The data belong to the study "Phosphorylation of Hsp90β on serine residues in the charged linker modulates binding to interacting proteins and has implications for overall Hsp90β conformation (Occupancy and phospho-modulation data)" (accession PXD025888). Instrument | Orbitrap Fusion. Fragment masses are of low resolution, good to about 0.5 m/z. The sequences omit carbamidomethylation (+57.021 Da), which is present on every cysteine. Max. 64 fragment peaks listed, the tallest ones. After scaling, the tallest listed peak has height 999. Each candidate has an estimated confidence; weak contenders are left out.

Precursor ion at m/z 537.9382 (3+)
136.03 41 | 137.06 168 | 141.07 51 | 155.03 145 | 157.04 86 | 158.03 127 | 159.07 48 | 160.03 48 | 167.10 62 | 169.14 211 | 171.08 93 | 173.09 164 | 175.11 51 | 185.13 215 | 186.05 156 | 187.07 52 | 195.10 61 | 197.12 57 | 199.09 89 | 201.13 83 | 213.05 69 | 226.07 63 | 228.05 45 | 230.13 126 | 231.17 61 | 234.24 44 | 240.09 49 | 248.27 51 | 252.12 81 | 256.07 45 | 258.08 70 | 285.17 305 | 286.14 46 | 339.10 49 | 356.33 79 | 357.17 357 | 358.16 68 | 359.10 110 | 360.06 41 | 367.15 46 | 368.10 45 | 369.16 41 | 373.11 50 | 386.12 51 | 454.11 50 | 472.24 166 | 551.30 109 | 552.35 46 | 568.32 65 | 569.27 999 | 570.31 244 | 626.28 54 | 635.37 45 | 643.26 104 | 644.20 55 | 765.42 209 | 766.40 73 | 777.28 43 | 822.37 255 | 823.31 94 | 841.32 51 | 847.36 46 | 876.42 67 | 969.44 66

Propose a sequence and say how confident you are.
NAVTQEFGPVPDTAR[Label:13C(6)15N(4)]
How sure: 0.99

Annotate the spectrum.
a2 at 158.03, y1-H2O at 167.10, b2-NH3 at 169.14, y1 at 185.13, y2 at 256.07, b3 at 285.17, y3 at 357.17, b4 at 386.12, y4 at 472.24, y5-H2O at 551.30, y5-H2O iso1 at 552.35, y5 at 569.27, y5 iso1 at 570.31, b6-NH3 at 626.28, b6 at 643.26, b6 iso1 at 644.20, y7 at 765.42, y7 iso1 at 766.40, y8 at 822.37, y8 iso1 at 823.31, b8 at 847.36, y9 at 969.44

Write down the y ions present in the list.
y1, y2, y3, y4, y5, y7, y8 and y9.

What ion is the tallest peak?
mz=569.27; ion=y5; description=the last 5 residues (PDTAR), charge 1+

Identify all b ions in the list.
b3, b4, b6 and b8.